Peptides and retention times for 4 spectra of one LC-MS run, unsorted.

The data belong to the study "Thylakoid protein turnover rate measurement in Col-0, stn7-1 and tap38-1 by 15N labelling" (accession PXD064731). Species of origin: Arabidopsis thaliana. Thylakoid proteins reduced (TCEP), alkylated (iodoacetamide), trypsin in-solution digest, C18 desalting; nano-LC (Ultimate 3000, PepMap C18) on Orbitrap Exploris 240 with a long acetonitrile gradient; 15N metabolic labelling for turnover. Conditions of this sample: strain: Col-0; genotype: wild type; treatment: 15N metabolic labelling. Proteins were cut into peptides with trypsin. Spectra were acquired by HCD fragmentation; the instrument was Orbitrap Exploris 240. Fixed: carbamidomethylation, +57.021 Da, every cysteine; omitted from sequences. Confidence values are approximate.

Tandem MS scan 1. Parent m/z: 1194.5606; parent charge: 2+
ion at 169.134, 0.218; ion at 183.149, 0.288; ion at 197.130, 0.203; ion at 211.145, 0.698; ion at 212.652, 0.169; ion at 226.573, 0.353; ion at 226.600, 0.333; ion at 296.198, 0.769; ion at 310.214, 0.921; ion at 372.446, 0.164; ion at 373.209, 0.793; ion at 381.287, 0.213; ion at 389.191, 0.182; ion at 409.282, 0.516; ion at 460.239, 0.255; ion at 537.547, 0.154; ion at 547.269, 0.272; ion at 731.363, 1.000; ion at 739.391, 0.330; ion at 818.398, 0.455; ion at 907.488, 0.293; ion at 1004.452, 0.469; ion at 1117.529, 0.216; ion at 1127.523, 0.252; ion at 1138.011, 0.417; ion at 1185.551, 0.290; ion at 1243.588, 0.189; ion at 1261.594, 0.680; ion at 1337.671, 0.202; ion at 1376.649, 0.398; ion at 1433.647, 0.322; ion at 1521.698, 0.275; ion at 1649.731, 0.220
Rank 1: IPVVSQDESGN[+0.9840]GSLGESPSSSPEK (98%)
Matched peaks: 731.36 is y7; 310.21 is b3; 373.21 is y3; 296.20 is internal PVV; 211.15 is b2; 1261.59 is y13; 409.28 is b4; 1004.45 is y10; 818.40 is y8; 1138.01 is y23^2+; 739.39 is b7; 1433.65 is y15; 1185.55 is p-H2O^2+; 183.15 is a2; 547.27 is y5; 460.24 is y4; 1127.52 is b11; 1649.73 is y17; 169.13 is internal PV-CO; 1117.53 is y11; 381.29 is a4; 197.13 is internal PV; 1243.59 is y13-H2O
Elution time: 35.8 minutes

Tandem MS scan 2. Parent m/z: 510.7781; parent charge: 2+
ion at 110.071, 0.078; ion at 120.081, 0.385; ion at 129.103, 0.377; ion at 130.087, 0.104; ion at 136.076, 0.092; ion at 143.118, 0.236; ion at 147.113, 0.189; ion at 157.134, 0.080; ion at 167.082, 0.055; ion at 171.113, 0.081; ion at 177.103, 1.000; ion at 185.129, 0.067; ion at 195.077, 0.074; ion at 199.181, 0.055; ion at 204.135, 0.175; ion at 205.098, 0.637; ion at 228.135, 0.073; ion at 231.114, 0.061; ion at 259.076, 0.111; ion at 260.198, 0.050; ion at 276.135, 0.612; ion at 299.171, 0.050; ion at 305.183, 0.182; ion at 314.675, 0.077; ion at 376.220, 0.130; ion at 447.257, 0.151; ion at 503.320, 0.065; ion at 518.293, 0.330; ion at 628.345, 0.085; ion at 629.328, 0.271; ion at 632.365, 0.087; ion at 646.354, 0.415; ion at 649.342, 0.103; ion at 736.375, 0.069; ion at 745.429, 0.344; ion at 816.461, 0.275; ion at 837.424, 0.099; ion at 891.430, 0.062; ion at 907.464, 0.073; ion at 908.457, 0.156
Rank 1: GFAVQAAATGK (99%)
Matched peaks: 177.10 is a2; 205.10 is b2; 276.14 is b3; 646.35 is y7; 120.08 is F immonium; 129.10 is y1-H2O; 745.43 is y8; 518.29 is y6; 816.46 is y9; 629.33 is y7-NH3; 143.12 is internal AV-CO; 147.11 is y1; 305.18 is y3; 204.14 is y2; 447.26 is y5; 376.22 is y4; 130.09 is y1-NH3; 628.35 is y7-H2O; 171.11 is internal AV; 314.68 is y7-H2O^2+; 228.14 is internal VQ; 299.17 is internal AVQ
Elution time: 22.3 minutes

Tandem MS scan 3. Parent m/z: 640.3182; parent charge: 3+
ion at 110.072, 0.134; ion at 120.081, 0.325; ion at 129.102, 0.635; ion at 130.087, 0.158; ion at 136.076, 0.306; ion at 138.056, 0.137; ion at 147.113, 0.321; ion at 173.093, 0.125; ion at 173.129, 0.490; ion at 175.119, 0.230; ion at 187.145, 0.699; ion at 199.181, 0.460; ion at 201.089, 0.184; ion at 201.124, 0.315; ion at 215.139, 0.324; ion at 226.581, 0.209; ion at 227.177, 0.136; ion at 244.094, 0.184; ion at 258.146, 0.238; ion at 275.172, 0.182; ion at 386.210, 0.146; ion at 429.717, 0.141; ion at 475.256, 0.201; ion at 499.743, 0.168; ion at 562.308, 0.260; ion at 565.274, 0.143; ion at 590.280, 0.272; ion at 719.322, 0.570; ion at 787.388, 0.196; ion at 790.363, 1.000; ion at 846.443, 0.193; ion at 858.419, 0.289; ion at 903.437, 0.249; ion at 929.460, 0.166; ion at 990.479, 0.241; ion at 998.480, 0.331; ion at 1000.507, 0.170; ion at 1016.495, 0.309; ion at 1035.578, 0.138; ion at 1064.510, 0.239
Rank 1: LSEKEAEAASLAEDAQ[+0.9840]QK (90%)
Matched peaks: 790.36 is y7; 129.10 is y1-H2O; 719.32 is y6; 173.13 is a2; 998.48 is b10-H2O; 147.11 is y1; 201.12 is b2; 1016.50 is b10; 858.42 is b8; 590.28 is y5; 903.44 is y8; 990.48 is y9; 258.15 is y2-NH3; 475.26 is y4; 787.39 is b7; 201.09 is internal EA; 275.17 is y2; 499.74 is b10-H2O^2+; 929.46 is b9; 130.09 is y1-NH3; 429.72 is b8^2+; 173.09 is internal EA-CO
Elution time: 28.4 minutes

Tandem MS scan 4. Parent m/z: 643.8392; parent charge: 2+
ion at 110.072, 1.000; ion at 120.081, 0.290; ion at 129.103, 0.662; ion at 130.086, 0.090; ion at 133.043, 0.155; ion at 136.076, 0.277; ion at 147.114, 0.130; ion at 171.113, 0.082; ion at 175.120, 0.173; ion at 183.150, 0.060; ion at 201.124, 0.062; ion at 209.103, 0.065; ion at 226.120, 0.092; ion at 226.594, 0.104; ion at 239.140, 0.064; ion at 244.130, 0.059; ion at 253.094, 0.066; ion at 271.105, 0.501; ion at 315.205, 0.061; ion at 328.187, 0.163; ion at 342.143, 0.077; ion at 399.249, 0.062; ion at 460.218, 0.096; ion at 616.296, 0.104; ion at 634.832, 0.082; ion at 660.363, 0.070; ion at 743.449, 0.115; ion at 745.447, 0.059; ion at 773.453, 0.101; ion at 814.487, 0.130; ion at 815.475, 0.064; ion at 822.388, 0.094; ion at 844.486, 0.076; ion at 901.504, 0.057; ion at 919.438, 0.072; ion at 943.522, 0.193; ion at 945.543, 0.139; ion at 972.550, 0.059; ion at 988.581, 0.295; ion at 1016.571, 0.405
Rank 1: RIWFGIATAHD (99%)
Matched peaks: 110.07 is H immonium; 271.11 is y2; 1016.57 is b9; 988.58 is a9; 120.08 is F immonium; 945.54 is b8; 773.45 is b6; 226.12 is internal ATA-H2O; 171.11 is internal GI; 634.83 is p-H2O^2+; 342.14 is y3; 844.49 is b7; 660.36 is b5; 253.09 is y2-H2O; 209.10 is internal AH; 244.13 is internal ATA
Elution time: 39.7 minutes